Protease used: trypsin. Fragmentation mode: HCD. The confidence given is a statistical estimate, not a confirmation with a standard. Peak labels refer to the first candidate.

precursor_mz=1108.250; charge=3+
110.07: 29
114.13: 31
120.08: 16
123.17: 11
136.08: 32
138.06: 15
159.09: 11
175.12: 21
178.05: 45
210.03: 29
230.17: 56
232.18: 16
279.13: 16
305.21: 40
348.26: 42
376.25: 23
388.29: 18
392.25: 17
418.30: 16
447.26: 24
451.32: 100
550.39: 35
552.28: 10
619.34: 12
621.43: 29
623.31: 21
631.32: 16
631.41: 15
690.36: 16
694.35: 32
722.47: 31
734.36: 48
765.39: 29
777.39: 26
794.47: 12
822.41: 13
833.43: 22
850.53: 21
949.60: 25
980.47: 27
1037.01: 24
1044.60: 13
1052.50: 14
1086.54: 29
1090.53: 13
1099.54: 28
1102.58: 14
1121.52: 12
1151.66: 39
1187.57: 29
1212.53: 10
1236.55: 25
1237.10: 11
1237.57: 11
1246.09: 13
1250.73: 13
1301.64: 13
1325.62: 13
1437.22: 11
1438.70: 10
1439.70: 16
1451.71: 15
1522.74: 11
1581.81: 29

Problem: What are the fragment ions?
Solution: 451.32: y1, 550.39: y2, 621.43: y3, 722.47: y4, 850.53: y5, 949.60: y6, 1151.66: y8, 1250.73: y9, 376.25: b1, 619.34: b3, 734.36: b4, 833.43: b5, 1121.52: b7, 1236.55: b8, 980.47: b11 2+, 1037.01: b12 2+, 1086.54: b13 2+, 1187.57: b15 2+, 1237.10: b16 2+, 348.26: a1, 1102.58: prec-NH3 3+, 305.21: tag ion

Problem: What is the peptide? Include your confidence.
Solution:
* [TMTpro]-ANEDVC[Carbamidomethyl]QDC[Carbamidomethyl]MK[TMTpro]LVSDVQTAVK[TMTpro]	secure, 99%

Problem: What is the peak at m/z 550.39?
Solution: The ion y2 accounts for m/z 550.39: the last 2 residues (VK), charge 1+.

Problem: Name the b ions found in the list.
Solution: b1, b3, b4, b5, b7, b8, b11, b12, b13, b15 and b16.

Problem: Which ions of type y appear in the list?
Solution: y1, y2, y3, y4, y5, y6, y8 and y9.

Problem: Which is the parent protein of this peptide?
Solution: Prosaposin (Psap, Q61207, Mus musculus), residues 192 to 212.